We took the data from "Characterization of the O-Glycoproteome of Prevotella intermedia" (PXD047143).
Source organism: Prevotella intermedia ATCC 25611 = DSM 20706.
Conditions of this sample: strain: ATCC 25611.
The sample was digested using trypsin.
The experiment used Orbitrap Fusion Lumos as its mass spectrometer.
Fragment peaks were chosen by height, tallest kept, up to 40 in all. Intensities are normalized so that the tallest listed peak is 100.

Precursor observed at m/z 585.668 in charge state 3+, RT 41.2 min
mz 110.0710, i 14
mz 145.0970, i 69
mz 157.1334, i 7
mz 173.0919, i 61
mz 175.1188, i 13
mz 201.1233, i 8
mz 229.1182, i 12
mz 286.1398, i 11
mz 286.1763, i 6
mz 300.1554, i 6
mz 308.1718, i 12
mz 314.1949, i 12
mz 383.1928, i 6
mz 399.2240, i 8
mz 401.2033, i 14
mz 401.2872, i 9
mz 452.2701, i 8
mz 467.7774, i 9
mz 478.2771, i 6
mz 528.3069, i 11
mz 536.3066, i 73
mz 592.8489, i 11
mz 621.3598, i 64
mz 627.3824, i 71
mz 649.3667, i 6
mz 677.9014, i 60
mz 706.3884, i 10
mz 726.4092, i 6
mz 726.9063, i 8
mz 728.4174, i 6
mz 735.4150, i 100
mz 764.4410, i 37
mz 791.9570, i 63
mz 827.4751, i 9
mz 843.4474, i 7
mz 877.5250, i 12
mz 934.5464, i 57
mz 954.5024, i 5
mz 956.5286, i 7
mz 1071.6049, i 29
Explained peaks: y1 (175.1188), y3 (401.2872), y5 (627.3824), y5^2 (314.1949), y6 (764.4410), y7 (877.5250), y8 (934.5464), y8^2 (467.7774), y9 (1071.6049), y9^2 (536.3066), y10^2 (592.8489), y11^2 (621.3598), y12^2 (677.9014), y13^2 (735.4150), y14^2 (791.9570), y14^3 (528.3069), y15^2 (827.4751), b2 (173.0919), b3 (286.1763), b4 (401.2033), y13-H2O^2 (726.4092), y13-NH3^2 (726.9063), b4-H2O (383.1928), a2 (145.0970), internal-ID-CO (201.1233), internal-ID (229.1182), internal-DLG (286.1398), internal-AID (300.1554), internal-GIH (308.1718), internal-IDLG (399.2240), imm(H) (110.0710)
Likeliest peptide: TAIDLGIHGLHPELIR (almost certain)
Intensity explained: 93%
Bonds covered: 13 of 15
Precursor neutral mass: 1753.982 Da
Stretches of unproven order: P12-E13